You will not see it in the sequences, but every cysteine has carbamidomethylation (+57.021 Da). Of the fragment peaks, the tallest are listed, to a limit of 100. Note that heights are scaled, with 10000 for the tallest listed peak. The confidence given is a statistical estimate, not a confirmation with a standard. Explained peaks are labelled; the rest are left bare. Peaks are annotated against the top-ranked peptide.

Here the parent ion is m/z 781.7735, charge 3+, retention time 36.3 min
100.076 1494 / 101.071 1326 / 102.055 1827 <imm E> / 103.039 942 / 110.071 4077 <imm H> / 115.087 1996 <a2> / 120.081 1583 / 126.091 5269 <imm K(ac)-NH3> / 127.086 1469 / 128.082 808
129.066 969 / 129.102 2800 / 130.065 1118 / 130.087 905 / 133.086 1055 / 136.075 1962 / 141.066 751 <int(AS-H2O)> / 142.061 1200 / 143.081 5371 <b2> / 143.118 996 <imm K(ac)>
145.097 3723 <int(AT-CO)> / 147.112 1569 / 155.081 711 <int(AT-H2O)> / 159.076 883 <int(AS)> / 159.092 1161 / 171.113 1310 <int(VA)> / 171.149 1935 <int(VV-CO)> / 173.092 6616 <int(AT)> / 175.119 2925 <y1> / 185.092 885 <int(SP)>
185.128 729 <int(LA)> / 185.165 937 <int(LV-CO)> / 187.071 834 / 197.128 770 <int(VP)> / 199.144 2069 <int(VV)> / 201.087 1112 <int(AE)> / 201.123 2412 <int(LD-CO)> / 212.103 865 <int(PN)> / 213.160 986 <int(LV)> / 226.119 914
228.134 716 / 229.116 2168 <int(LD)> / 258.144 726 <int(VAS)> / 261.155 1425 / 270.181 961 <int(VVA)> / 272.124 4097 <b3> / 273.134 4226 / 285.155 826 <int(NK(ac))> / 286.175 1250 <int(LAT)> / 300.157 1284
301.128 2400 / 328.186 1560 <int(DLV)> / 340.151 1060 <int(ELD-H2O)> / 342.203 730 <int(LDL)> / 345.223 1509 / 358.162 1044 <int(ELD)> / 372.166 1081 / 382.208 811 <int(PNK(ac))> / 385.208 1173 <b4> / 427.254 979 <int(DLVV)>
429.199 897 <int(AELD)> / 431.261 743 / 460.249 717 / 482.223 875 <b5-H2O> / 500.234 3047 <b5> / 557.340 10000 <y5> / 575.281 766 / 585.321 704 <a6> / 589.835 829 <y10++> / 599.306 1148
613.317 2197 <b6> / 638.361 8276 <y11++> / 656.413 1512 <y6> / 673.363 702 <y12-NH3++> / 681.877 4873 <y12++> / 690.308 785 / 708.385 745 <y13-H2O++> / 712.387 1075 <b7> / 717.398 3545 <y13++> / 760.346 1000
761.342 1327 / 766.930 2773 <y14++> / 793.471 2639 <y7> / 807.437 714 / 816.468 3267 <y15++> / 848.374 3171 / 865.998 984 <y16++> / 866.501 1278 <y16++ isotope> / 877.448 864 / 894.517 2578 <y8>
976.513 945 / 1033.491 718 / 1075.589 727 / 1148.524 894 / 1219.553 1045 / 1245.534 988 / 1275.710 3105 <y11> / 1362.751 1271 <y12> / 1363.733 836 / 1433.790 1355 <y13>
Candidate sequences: {"AAELDLVVVASPNK(ac)THVPLATR": 0.99}
Mods: acetylation on K14; Formula: C104H175N29O32; Precursor mass error: +1.2 ppm; Explained intensity: 71%; Bond coverage: 16 of 21; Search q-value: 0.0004; Species: Streptomyces coelicolor

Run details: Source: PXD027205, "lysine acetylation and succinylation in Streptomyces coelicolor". Taxonomy: Streptomyces coelicolor. Mycelium from TSB with 50 mM glucose was lysed in urea buffer with deacetylase inhibitors, TCA-precipitated and trypsin-digested. Acetyl- or succinyl-lysine peptides were enriched with antibody beads and run by nanoLC-MS/MS, data-dependent top 20, on a Q Exactive Orbitrap. Sample details: strain: M145; material: mycelium cells; medium: TSB with 50 mM glucose; time: log phase, 2 days. Proteins were subjected to digestion with trypsin. The instrument in this experiment was Q Exactive HF-X; ions were fragmented by HCD.